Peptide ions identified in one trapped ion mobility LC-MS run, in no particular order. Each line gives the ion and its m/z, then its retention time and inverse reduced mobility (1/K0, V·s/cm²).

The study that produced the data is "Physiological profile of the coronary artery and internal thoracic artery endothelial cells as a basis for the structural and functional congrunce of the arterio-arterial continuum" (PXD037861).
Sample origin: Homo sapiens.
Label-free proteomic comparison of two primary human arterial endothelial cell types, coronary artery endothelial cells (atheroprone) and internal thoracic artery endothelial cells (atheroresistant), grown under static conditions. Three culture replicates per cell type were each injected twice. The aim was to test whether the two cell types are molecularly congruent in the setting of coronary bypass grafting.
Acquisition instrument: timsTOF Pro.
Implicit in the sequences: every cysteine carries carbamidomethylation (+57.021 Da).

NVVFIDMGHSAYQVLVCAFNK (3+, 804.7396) RT 44.0 min; 1/K0 = 1.053
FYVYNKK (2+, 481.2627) RT 10.7 min; 1/K0 = 0.865
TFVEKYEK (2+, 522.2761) RT 10.7 min; 1/K0 = 0.905
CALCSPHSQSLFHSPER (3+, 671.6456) RT 16.3 min; 1/K0 = 0.922
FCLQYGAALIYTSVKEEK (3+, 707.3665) RT 35.7 min; 1/K0 = 1.013
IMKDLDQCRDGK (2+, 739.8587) RT 8.7 min; 1/K0 = 1.032
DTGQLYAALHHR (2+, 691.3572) RT 17.2 min; 1/K0 = 1.021
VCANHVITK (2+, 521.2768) RT 7.8 min; 1/K0 = 0.872
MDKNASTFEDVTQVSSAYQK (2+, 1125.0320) RT 22.4 min; 1/K0 = 1.210
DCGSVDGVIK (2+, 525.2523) RT 13.5 min; 1/K0 = 0.863
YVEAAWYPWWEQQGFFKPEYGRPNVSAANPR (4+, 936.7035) RT 37.8 min; 1/K0 = 1.094
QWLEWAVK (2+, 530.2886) RT 30.1 min; 1/K0 = 0.871
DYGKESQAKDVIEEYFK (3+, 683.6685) RT 28.7 min; 1/K0 = 0.994
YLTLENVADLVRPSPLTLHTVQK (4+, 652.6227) RT 37.1 min; 1/K0 = 0.947
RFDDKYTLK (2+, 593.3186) RT 11.9 min; 1/K0 = 0.943
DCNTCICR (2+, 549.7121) RT 8.4 min; 1/K0 = 0.868
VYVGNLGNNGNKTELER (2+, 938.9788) RT 16.0 min; 1/K0 = 1.180
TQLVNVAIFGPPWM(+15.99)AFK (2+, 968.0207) RT 42.6 min; 1/K0 = 1.179
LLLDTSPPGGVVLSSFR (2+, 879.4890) RT 36.5 min; 1/K0 = 1.137
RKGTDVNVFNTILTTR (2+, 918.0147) RT 26.8 min; 1/K0 = 1.162
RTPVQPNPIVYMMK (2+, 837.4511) RT 26.8 min; 1/K0 = 1.112
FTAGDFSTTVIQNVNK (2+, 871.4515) RT 28.9 min; 1/K0 = 1.108